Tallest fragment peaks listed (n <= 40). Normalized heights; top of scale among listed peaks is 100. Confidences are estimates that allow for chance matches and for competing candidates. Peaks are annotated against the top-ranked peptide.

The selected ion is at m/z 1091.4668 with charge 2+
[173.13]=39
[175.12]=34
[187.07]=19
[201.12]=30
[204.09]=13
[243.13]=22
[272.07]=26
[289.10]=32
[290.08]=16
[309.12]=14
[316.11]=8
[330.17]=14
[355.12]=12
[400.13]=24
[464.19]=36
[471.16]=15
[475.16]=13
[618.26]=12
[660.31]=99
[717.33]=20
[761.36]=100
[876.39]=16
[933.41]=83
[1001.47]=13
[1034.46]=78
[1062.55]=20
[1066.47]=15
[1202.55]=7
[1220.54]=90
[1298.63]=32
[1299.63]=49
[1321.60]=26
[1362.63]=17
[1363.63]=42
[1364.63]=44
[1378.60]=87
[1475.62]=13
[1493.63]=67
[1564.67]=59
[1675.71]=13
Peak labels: y_6 761.36, y_5 660.31, y_10 1220.54, y_12 1378.60, y_8 933.41, y_9 1034.46, y_13 1493.63, y_14 1564.67, a_2 173.13, y_3 464.19, y_1 175.12, internal C(cam)Q 289.10, b_2 201.12, internal EC(cam)-H2O 272.07, y_11 1321.60, internal IE 243.13, internal AD 187.07, y_7 876.39, internal EC(cam) 290.08, b_3 330.17, y_15-NH3 1675.71, internal C(cam)QAD 475.16, y_13-H2O 1475.62
Candidates, best first: {"SIEC(cam)QADGTWTGDTPVC(cam)ER": "almost certain, 99%"}
Mods: carbamidomethylation on C4 and carbamidomethylation on C17; Chemical formula: C88H136N26O35S2; Monoisotopic mass: 2180.9103 Da; Precursor mass error: +4.0 ppm; Backbone bonds with an ion: 14 of 18; Protein match: Sushi, von Willebrand factor type A, EGF and pentraxin domain-containing protein 1 (DPMN_082738, A0A9D3Y9T2); Position in protein: 2533-2551; Protein's organism: Dreissena polymorpha; Observed mass: 2180.919 Da

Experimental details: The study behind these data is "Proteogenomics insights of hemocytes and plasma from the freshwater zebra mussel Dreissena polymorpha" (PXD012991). The sample was prepared from Dreissena polymorpha. Proteolysis: trypsin. The measurements were made on Q Exactive.